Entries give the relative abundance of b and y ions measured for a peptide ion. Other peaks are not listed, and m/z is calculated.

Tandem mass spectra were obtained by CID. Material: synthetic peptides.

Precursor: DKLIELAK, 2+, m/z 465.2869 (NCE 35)
147.113 ... 4 = y1
218.150 ... 4 = y2
244.129 ... 16 = b2
331.234 ... 12 = y3
356.716 ... 2 = b6^2
357.213 ... 18 = b3
407.773 ... 82 = y7^2
470.297 ... 5 = b4
573.361 ... 69 = y5
599.340 ... 5 = b5
686.445 ... 100 = y6
712.424 ... 3 = b6
783.461 ... 8 = b7

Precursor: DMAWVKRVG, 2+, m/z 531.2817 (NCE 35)
175.108 ... 2 = y2
230.156 ... 6 = y4^2
247.075 ... 29 = b2
279.690 ... 2 = y5^2
318.112 ... 26 = b3
331.209 ... 23 = y3
366.181 ... 3 = b6^2
372.729 ... 40 = y6^2
408.248 ... 77 = y7^2
444.231 ... 17 = b7^2
459.304 ... 76 = y4
473.768 ... 100 = y8^2
493.766 ... 82 = b8^2
504.191 ... 50 = b4
558.372 ... 90 = y5
603.260 ... 10 = b5
731.354 ... 3 = b6
744.452 ... 60 = y6
815.489 ... 31 = y7
887.456 ... 6 = b7

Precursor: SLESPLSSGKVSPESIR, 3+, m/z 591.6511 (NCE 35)
201.123 ... 6 = b2
301.169 ... 1 = y5^2
330.166 ... 2 = b3
417.198 ... 2 = b4
530.293 ... 1 = y10^2
543.295 ... 1 = b11^2
573.809 ... 1 = y11^2
601.330 ... 3 = y5
678.878 ... 14 = y13^2
688.362 ... 2 = y6
722.394 ... 28 = y14^2
787.431 ... 100 = y7

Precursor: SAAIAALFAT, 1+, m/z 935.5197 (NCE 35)
343.198 ... 1 = b4
485.272 ... 7 = b6
522.292 ... 1 = y5
593.329 ... 3 = y6
598.356 ... 12 = b7
706.413 ... 6 = y7
745.424 ... 68 = b8
816.461 ... 100 = b9
848.488 ... 4 = y9

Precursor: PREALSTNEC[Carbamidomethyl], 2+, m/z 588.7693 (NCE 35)
179.048 ... 15 = y1
254.161 ... 4 = b2
308.091 ... 9 = y2
422.134 ... 12 = y3
435.227 ... 8 = b8^2
454.241 ... 15 = b4
499.749 ... 30 = b9^2
523.182 ... 8 = y4
540.243 ... 3 = y9^2
567.325 ... 100 = b5
610.214 ... 23 = y5
654.357 ... 15 = b6
723.298 ... 12 = y6
755.405 ... 15 = b7
794.335 ... 2 = y7
869.448 ... 30 = b8
923.378 ... 2 = y8
998.490 ... 61 = b9

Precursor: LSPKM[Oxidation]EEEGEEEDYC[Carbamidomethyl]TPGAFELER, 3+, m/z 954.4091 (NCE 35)
417.246 ... 2 = y3
459.738 ... 7 = y8^2
510.261 ... 2 = y9^2
546.288 ... 4 = y4
590.277 ... 2 = y10^2
638.274 ... 1 = b11^2
671.808 ... 3 = y11^2
693.357 ... 10 = y5
702.349 ... 3 = b6
760.309 ... 11 = b13^2
764.394 ... 3 = y6
793.843 ... 2 = y13^2
821.415 ... 6 = y7
831.392 ... 3 = b7
841.841 ... 14 = b14^2
858.365 ... 2 = y14^2
918.468 ... 100 = y8
921.856 ... 17 = b15^2
922.886 ... 7 = y15^2
972.380 ... 8 = b16^2
1019.516 ... 21 = y9
1020.906 ... 11 = b17^2
1049.417 ... 2 = b18^2
1084.935 ... 5 = b19^2
1146.498 ... 3 = b10
1158.470 ... 4 = b20^2
1179.546 ... 15 = y10
1222.991 ... 2 = b21^2
1275.541 ... 2 = b11
1279.533 ... 1 = b22^2
1331.052 ... 4 = y22^2
1342.610 ... 4 = y11
1344.054 ... 4 = b23^2
1404.583 ... 1 = b12
1457.637 ... 2 = y12
1519.610 ... 3 = b13
1682.674 ... 2 = b14

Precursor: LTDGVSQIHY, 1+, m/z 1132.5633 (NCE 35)
319.140 ... 4 = y2
432.224 ... 5 = y3
486.256 ... 4 = b5
560.283 ... 3 = y4
573.288 ... 3 = b6
647.315 ... 21 = y5
701.346 ... 12 = b7
746.383 ... 3 = y6
803.405 ... 61 = y7
814.430 ... 21 = b8
918.432 ... 13 = y8
951.489 ... 100 = b9
1019.479 ... 4 = y9